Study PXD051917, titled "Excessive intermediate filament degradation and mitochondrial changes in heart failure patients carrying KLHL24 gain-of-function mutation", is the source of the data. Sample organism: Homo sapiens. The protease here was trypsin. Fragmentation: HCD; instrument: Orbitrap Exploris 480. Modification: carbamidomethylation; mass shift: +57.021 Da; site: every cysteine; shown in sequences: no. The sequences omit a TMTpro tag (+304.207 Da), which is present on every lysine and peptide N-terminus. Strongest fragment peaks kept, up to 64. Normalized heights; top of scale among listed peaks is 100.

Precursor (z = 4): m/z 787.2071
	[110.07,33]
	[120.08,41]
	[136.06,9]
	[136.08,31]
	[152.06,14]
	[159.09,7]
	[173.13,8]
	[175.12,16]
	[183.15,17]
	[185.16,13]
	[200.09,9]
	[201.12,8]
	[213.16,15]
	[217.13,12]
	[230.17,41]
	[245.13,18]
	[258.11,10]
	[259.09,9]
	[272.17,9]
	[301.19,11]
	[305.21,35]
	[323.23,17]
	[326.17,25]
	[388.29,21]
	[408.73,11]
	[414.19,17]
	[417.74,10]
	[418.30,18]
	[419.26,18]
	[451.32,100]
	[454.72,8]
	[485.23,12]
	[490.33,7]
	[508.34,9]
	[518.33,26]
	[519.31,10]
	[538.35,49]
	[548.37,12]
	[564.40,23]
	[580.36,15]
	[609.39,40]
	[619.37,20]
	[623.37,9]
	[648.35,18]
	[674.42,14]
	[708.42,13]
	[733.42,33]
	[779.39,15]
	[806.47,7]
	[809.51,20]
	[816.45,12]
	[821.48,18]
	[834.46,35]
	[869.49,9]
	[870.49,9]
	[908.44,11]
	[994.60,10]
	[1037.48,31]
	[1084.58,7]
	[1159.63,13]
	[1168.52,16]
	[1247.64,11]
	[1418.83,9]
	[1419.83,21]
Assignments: imm F at 120.08; tag ion at 305.21; int(PID) at 326.17; b1 at 419.26; y1 at 451.32; a2 at 490.33; b2 at 518.33; y2 at 538.35; y3 at 609.39; b3 at 619.37; int(PSGK) at 674.42; b4 at 733.42; a5 at 806.47; y5 at 809.51; b5-H2O at 816.45; int(PSGKF) at 821.48; b5 at 834.46; b8 at 1159.63
Peptide call: NVTNTPIDPSGKFPFISLASK, probability 0.99
Elemental formula: C126[13C]21H236N28[15N]6O40
Calculated mass: 3144.8005 Da
Error: -0.4 ppm
Source protein: Signal-induced proliferation-associated 1-like protein 1 (SIPA1L1, O43166)
Residues: 820-840
Residues the ladder does not order: P6-D8, P9-I16, S17-L18